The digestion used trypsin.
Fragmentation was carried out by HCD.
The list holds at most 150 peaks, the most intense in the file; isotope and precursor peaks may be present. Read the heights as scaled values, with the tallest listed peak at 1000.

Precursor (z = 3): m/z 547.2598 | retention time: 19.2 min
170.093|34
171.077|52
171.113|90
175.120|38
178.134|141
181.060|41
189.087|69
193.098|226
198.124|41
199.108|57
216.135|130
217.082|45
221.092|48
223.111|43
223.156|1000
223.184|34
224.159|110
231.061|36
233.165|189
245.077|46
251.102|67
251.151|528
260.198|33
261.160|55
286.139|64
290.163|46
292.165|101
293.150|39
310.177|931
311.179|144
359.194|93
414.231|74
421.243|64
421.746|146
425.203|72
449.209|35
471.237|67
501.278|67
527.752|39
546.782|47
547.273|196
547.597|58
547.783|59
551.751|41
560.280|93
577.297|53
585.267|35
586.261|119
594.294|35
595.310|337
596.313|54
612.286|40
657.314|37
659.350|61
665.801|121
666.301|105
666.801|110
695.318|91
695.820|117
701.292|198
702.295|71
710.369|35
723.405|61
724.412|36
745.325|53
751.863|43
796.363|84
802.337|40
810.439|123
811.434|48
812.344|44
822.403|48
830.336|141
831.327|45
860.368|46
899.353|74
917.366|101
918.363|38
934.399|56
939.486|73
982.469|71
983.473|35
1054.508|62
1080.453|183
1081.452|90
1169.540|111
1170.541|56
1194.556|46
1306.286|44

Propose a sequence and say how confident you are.
HIGYDDESKGLDYK
Reliability: 0.99

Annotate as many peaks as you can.
- 171.11: IG internal
- 189.09: ES-CO internal
- 193.10: GY-CO internal
- 198.12: SK-H2O internal
- 216.14: SK internal
- 217.08: ES internal
- 221.09: GY internal
- 223.16: a(2)
- 224.16: a(2) M+1
- 231.06: DD internal
- 245.08: DE internal
- 251.15: b(2)
- 286.14: GLD internal
- 290.16: b(3)-H2O
- 292.17: y(2)-H2O
- 293.15: y(2)-NH3
- 310.18: y(2)
- 311.18: y(2) M+1
- 425.20: y(3)
- 471.24: b(4)
- 551.75: b(10)++
- 577.30: y(5)-H2O
- 585.27: y(10)++
- 586.26: b(5)
- 595.31: y(5)
- 596.31: y(5) M+1
- 665.80: b(12)++
- 666.30: b(12)++ M+1
- 666.80: b(12)++ M+2
- 695.32: y(12)++
- 695.82: y(12)++ M+1
- 701.29: b(6)
- 702.30: b(6) M+1
- 723.41: y(6)
- 724.41: y(6) M+1
- 751.86: y(13)++
- 802.34: a(7)
- 810.44: y(7)
- 830.34: b(7)
- 899.35: b(8)-H2O
- 917.37: b(8)
- 918.36: b(8) M+1
- 939.49: y(8)
- 1054.51: y(9)
- 1169.54: y(10)
- 1170.54: y(10) M+1